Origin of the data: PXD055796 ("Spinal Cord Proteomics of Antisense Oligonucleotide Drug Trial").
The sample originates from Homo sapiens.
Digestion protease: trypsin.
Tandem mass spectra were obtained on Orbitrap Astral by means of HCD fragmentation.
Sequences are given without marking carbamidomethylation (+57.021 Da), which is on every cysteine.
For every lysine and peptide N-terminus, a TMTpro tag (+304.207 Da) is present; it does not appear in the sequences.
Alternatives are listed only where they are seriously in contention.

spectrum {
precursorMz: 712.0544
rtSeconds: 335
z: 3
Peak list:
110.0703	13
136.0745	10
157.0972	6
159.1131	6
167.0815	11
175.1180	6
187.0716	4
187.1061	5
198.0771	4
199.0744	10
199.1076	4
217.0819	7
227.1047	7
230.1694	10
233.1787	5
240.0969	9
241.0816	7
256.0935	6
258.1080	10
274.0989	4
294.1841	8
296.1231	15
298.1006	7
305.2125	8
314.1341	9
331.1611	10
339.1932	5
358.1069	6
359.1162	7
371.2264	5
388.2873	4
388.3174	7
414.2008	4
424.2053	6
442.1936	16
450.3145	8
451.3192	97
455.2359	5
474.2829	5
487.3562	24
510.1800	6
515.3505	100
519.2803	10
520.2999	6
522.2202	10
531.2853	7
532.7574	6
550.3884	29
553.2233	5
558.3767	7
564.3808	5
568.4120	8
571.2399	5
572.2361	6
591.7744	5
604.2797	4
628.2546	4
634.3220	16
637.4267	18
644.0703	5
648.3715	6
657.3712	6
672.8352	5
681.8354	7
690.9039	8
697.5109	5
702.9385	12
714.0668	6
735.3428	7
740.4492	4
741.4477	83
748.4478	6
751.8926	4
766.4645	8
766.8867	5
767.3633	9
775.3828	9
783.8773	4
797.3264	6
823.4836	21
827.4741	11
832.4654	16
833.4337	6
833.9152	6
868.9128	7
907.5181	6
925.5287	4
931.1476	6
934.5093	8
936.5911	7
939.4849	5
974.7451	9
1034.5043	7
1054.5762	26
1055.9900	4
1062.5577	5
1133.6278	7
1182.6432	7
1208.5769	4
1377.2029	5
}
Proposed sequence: PLPEPSEQEGESVK
Match probability: 99%
PTMs: only the fixed ones
Mass error: -1.7 ppm
Matched intensity: 52%
Bonds covered: 10 of 13
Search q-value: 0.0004
Measured neutral mass: 2133.141 Da
Residues the ladder does not order: P1-L2, P3-E4, P5-S6
Fragment annotation: 159.1131: internal SV-CO | 187.0716: internal EG | 187.1061: internal SV | 199.1076: internal PE-CO | 217.0819: internal SE | 227.1047: internal PE | 240.0969: internal EQ-H2O | 258.1080: internal EQ | 296.1231: internal EPS-H2O | 305.2125: whole tag | 314.1341: internal EPS | 442.1936: internal PSEQ | 451.3192: y1 | 487.3562: a2 | 515.3505: b2 | 550.3884: y2 | 571.2399: internal PSEQE | 628.2546: internal PSEQEG | 637.4267: y3 | 741.4477: b4 | 748.4478: y4-H2O | 766.4645: y4 | 823.4836: y5 | 907.5181: b6-H2O | 925.5287: b6 | 934.5093: y6-H2O | 1054.5762: b7 | 1182.6432: b8